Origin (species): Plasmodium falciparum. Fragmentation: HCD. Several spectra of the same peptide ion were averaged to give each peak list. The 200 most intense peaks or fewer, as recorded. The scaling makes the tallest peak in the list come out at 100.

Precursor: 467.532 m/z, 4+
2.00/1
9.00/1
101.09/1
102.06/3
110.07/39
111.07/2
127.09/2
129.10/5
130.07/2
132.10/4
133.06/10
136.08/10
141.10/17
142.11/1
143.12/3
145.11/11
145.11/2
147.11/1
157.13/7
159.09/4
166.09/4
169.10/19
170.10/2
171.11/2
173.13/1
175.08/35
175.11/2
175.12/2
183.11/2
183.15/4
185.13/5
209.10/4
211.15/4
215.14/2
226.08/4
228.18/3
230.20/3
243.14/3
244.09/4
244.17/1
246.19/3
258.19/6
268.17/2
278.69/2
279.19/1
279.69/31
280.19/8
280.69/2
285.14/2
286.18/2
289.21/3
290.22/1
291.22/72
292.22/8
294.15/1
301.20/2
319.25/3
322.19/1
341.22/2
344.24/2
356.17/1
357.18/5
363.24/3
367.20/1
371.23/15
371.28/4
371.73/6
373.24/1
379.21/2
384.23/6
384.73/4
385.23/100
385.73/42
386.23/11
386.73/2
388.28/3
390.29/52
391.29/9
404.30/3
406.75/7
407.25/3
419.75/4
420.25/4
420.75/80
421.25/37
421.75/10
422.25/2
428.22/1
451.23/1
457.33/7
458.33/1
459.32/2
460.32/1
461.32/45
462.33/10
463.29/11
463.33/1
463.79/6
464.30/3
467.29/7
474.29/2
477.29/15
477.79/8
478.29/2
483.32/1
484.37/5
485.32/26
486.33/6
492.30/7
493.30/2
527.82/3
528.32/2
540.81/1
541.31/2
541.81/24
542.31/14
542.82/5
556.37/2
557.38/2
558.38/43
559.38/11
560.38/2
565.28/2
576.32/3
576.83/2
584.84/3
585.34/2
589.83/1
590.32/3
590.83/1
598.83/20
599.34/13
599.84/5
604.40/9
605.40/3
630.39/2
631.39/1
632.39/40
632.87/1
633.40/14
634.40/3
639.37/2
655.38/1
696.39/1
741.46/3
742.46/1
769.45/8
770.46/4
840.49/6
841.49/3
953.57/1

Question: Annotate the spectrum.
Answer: 385.23 -> b5++, 420.75 -> b6++, 291.22 -> y1, 390.29 -> y2, 461.32 -> y3, 558.38 -> y4, 385.73 -> b5++ M+1, 632.39 -> b4, 110.07 -> imm(H), 421.25 -> b6++ M+1, 279.69 -> y4++, 485.32 -> b3, 541.81 -> b8++, 598.83 -> b9++, 169.10 -> int(PA), 141.10 -> int(PA-CO), 477.29 -> b7++, 542.31 -> b8++ M+1, 633.40 -> b4 M+1, 599.34 -> b9++ M+1, 559.38 -> y4 M+1, 145.11 -> cleaved tag, 386.23 -> b5++ M+2, 462.33 -> y3 M+1, 421.75 -> b6++ M+2, 391.29 -> y2 M+1, 604.40 -> a4, 280.19 -> y4++ M+1, 769.45 -> b5, 292.22 -> y1 M+1, 477.79 -> b7++ M+1, 457.33 -> a3, 157.13 -> int(AI-CO), 840.49 -> b6, 486.33 -> b3 M+1, 258.19 -> b1, 599.84 -> b9++ M+2, 542.82 -> b8++ M+2, 185.13 -> int(AI), 357.18 -> int(IEN), 209.10 -> int(HA), 183.15 -> int(IP-CO), 211.15 -> int(IP), 244.09 -> int(EN), 226.08 -> int(EN-H2O), 770.46 -> b5 M+1, 741.46 -> a5, 243.14 -> int(IE), 605.40 -> a4 M+1, 230.20 -> a1, 143.12 -> int(AV-CO), 841.49 -> b6 M+1, 634.40 -> b4 M+2, 102.06 -> imm(E), 590.32 -> b9-NH3++, 478.29 -> b7++ M+2, 560.38 -> y4 M+2, 171.11 -> int(AV), 111.07 -> imm(H) M+1, 344.24 -> a2, 268.17 -> int(PAV), 422.25 -> b6++ M+3, 285.14 -> int(FH), 215.14 -> int(IE-CO), 170.10 -> int(PA) M+1, 280.69 -> y4++ M+2, 386.73 -> b5++ M+3, 655.38 -> b10++, 458.33 -> a3 M+1, 142.11 -> int(PA-CO) M+1, 451.23 -> int(HAIE), 356.17 -> int(FHA), 589.83 -> b9-H2O++, 428.22 -> int(AIEN), 322.19 -> int(HAI), 590.83 -> b9-NH3++ M+1, 463.33 -> y3 M+2, 742.46 -> a5 M+1, 953.57 -> b7

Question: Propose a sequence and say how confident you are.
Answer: (itraq4)-LNLFHAIENIPAVK(itraq4)
Confidence in the match: 99%